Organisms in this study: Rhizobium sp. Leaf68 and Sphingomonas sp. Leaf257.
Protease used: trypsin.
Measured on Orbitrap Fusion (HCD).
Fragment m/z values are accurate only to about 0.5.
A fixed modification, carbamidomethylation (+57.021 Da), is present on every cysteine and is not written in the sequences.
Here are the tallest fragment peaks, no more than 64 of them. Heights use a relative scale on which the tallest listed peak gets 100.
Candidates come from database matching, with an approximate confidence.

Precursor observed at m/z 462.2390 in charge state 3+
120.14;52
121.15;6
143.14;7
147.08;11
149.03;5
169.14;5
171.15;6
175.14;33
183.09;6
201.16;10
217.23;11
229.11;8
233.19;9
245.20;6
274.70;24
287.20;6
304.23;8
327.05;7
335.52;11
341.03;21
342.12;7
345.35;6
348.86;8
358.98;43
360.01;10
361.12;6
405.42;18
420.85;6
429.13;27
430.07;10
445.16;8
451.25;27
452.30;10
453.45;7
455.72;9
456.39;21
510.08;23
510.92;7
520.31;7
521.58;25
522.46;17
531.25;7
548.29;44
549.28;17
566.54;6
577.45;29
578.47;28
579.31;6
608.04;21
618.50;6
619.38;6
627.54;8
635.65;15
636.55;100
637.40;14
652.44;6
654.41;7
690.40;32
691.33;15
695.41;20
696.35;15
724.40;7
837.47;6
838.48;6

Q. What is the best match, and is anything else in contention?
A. LGFRTDFPFER, confident

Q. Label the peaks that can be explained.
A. y(10)++ at 636.55, Imm-F at 120.14, y(4) at 548.29, y(1) at 175.14, b(6) at 690.40, y(3) at 451.25, y(4)++ at 274.70, y(9)++ at 608.04, y(5) at 695.41, y(4) isotope at 549.28, b(6) isotope at 691.33, y(3) isotope at 452.30, y(2) at 304.23, a(2) at 143.14, y(4)-NH3 at 531.25, y(2)-NH3 at 287.20, b(2) at 171.15, b(7) at 837.47

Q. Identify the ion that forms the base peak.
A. Assignment for m/z 636.55: y(10)++, i.e. the last 10 residues (GFRTDFPFER), charge 2+.

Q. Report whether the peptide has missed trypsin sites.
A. After R4; 1 in total.

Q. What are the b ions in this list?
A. b2, b6 and b7.